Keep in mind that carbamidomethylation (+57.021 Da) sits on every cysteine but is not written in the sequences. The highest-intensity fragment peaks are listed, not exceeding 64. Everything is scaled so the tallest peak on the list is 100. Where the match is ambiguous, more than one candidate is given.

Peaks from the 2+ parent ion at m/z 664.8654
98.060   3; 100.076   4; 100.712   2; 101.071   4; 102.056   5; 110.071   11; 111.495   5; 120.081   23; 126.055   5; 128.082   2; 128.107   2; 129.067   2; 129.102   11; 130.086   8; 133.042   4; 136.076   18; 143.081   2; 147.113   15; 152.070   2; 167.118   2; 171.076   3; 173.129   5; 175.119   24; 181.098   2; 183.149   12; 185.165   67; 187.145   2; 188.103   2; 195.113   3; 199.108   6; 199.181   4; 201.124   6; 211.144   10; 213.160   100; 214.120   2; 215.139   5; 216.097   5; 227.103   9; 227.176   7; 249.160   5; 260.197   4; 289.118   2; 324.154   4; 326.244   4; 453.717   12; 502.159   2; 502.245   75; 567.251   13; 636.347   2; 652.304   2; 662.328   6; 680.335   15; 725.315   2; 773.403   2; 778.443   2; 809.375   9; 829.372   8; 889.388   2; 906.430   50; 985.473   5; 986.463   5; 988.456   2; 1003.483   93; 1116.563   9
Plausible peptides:
  LVIPPELGYGDR (99%)
Explained intensity: 76% | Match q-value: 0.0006 | Source protein: peptidylprolyl isomerase (FKBP2, A0A674HMQ9) | Taxon: Taeniopygia guttata | Order not shown by the fragments: L1-V2, G8-D11
Peak annotations: 213.160 (b2), 1003.483 (y9), 502.245 (y9 2+), 185.165 (a2), 906.430 (y8), 175.119 (y1), 136.076 (imm. Y), 680.335 (y6), 567.251 (y5), 453.717 (y8 2+), 183.149 (internal IP-CO), 211.144 (internal IP), 227.103 (internal PE), 1116.563 (y10), 809.375 (y7), 662.328 (y6-H2O), 199.108 (internal PE-CO), 102.056 (imm. E), 986.463 (y9-NH3), 985.473 (y9-H2O), 326.244 (b3), 324.154 (internal PPE), 195.113 (internal PP), 167.118 (internal PP-CO)

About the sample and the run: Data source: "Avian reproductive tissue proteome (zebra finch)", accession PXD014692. The biological material was derived from Taeniopygia guttata. Recorded for this sample: run type: fraction series; extract: RIPA buffer protein extract, SDS-PAGE in-gel tryptic digest. The protease here was trypsin. Instrument used: Q Exactive. Fragmentation used: HCD.